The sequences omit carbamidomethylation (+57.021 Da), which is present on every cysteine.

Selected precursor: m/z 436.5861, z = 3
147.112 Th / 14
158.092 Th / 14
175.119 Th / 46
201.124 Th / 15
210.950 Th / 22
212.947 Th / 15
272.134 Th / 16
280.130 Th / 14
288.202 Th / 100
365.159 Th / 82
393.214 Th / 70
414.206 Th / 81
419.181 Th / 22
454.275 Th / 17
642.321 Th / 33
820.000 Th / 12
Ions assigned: 147.112 is y1, 454.275 is y4, 272.134 is b2, 414.206 is b4, 642.321 is b6
Suggested sequence: RN(deam)AAIDLVGHLK - low, 40%
Neutral mass: 1306.736 Da

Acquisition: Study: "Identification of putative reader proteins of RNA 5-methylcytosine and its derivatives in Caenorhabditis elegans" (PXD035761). Derived from Caenorhabditis elegans. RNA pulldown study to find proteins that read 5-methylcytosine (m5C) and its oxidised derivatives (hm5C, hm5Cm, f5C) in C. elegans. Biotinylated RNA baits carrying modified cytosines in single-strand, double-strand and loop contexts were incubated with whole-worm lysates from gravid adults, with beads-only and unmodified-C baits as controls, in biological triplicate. The sample: material: whole worm lysate, RNA bait pulldown; time: gravid adult; medium: NGM plates with E. coli HB101. The peptides come from proteins digested with trypsin. Note that the instrument was Q Exactive. Processing: isotope clusters collapsed and converted to charge 1; other peaks left as measured.